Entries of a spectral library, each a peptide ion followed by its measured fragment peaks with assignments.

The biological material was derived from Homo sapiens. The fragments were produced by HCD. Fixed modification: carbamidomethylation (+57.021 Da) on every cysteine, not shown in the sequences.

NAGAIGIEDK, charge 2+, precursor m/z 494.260
{113.072, 7}
{115.051, 3}
{129.102, 7} [y1-H2O]
{130.087, 4} [y1-NH3]
{141.066, 21}
{143.118, 3} [int. IG-CO]
{147.113, 6} [y1]
{157.134, 1}
{158.093, 69} [a2]
{169.061, 5} [b2-NH3]
{171.113, 4} [int. IG]
{186.088, 49} [b2]
{197.129, 2}
{200.103, 4} [int. AGA]
{210.087, 2}
{213.994, 1}
{226.082, 5} [b3-NH3]
{226.118, 3}
{242.150, 1} [int. GAI]
{243.109, 23} [b3]
{243.134, 2} [int. IE]
{244.131, 2} [y2-H2O]
{262.140, 18} [y2]
{269.124, 3}
{284.010, 3}
{285.191, 2}
{297.120, 7} [b4-NH3]
{299.171, 7} [int. GAIG]
{314.146, 22} [b4]
{323.171, 4}
{337.689, 1} [y6++]
{373.172, 16} [y3-H2O]
{384.260, 3}
{391.182, 14} [y3]
{398.203, 4}
{412.256, 3}
{413.242, 1} [int. IGIE]
{415.182, 3} [int. GIED]
{428.212, 1}
{442.232, 9}
{442.727, 5}
{453.969, 5}
{455.968, 2}
{456.686, 4}
{465.959, 3}
{471.990, 3}
{477.233, 7}
{478.972, 6}
{479.980, 15}
{480.968, 5}
{485.253, 4} [precursor-H2O++]
{485.746, 6} [precursor-NH3++]
{490.960, 7}
{504.268, 7} [y4]
{504.974, 5}
{543.280, 2} [y5-H2O]
{561.289, 67} [y5]
{656.346, 2}
{674.373, 41} [y6]
{745.409, 20} [y7]
{784.416, 2} [y8-H2O]
{802.431, 100} [y8]
{873.467, 10} [y9]
{883.452, 29}
Conf.: 99%